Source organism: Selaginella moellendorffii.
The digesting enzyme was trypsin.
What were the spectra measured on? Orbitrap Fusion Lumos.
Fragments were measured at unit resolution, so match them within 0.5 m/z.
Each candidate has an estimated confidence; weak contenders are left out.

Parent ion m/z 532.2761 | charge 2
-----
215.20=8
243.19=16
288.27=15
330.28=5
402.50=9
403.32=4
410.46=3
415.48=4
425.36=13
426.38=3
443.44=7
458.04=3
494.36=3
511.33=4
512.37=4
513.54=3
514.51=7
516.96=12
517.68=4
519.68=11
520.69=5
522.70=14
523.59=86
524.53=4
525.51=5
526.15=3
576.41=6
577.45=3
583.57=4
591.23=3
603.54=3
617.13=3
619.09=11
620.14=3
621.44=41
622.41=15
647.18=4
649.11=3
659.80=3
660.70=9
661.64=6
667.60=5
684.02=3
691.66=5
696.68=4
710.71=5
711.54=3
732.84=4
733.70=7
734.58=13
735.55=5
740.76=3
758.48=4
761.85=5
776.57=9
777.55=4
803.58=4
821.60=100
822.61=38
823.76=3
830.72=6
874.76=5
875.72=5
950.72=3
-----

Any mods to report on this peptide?
No modification to report.

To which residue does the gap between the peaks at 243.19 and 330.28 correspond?
The two peaks differ by 87.09; this matches serine (S), residue mass 87.03.

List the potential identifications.
LESISMDLR
Probability: 99%

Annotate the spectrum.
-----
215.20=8 n/a
243.19=16 b2
288.27=15 y2
330.28=5 b3
402.50=9 y7-H2O++
403.32=4 n/a
410.46=3 n/a
415.48=4 n/a
425.36=13 b4-H2O
426.38=3 b4-H2O isotope
443.44=7 b4
458.04=3 n/a
494.36=3 n/a
511.33=4 n/a
512.37=4 n/a
513.54=3 n/a
514.51=7 n/a
516.96=12 n/a
517.68=4 n/a
519.68=11 n/a
520.69=5 n/a
522.70=14 n/a
523.59=86 parent-H2O++
524.53=4 n/a
525.51=5 n/a
526.15=3 n/a
576.41=6 n/a
577.45=3 n/a
583.57=4 n/a
591.23=3 n/a
603.54=3 y5-H2O
617.13=3 n/a
619.09=11 n/a
620.14=3 n/a
621.44=41 y5
622.41=15 y5 isotope
647.18=4 n/a
649.11=3 n/a
659.80=3 n/a
660.70=9 n/a
661.64=6 n/a
667.60=5 n/a
684.02=3 n/a
691.66=5 n/a
696.68=4 n/a
710.71=5 n/a
711.54=3 n/a
732.84=4 n/a
733.70=7 n/a
734.58=13 y6
735.55=5 y6 isotope
740.76=3 n/a
758.48=4 b7-H2O
761.85=5 n/a
776.57=9 b7
777.55=4 b7 isotope
803.58=4 y7-H2O
821.60=100 y7
822.61=38 y7 isotope
823.76=3 n/a
830.72=6 n/a
874.76=5 n/a
875.72=5 n/a
950.72=3 y8
-----

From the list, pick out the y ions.
y2, y5, y6, y7 and y8.